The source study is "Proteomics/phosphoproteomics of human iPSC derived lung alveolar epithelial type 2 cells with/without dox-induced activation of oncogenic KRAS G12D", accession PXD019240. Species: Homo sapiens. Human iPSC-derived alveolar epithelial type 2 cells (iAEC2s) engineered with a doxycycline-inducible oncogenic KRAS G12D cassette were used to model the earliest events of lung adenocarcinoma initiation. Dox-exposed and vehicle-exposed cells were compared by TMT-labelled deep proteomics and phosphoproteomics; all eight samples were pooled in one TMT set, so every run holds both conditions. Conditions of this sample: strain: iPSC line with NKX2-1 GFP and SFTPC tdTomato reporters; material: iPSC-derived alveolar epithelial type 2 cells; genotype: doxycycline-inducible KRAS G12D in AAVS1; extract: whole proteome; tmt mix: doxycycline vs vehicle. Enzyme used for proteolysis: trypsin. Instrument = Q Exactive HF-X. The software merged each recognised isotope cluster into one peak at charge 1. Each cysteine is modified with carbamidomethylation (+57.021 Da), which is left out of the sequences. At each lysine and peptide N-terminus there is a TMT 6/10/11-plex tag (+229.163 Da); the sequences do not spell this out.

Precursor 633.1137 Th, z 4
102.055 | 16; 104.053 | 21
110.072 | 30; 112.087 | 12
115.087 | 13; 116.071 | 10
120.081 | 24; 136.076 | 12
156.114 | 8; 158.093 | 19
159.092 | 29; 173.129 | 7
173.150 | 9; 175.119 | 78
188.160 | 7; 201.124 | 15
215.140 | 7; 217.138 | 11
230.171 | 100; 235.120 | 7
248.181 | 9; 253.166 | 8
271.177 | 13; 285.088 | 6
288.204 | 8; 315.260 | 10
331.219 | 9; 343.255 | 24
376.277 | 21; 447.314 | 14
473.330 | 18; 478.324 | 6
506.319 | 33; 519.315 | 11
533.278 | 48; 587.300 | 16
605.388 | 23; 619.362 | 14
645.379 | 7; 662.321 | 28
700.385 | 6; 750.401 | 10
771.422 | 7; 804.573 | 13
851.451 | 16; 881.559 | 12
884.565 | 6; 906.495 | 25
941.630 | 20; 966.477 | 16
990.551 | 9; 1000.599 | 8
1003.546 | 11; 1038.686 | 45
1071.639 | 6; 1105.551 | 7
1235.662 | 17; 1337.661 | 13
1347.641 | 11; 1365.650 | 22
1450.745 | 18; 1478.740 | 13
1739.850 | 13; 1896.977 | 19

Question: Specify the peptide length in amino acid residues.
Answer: Residue count: 15.

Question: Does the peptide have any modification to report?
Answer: Negative.

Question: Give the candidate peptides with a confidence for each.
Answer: LYVWDLEVEDPHKAK, 99%

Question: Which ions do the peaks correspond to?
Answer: immonium E = 102.055, immonium H = 110.072, immonium Y = 136.076, immonium W = 159.092, intact tag = 230.171, a1 = 315.260, b1 = 343.255, y1 = 376.277, y2 = 447.314, a2 = 478.324, b2 = 506.319, b3 = 605.388, y3 = 804.573, b5 = 906.495, y4 = 941.630, y5 = 1038.686

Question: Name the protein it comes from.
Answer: Polycomb protein EED (EED, O75530), residues 386 to 400.

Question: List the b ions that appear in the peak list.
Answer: b1, b2, b3 and b5.

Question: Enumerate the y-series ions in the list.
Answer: y1, y2, y3, y4 and y5.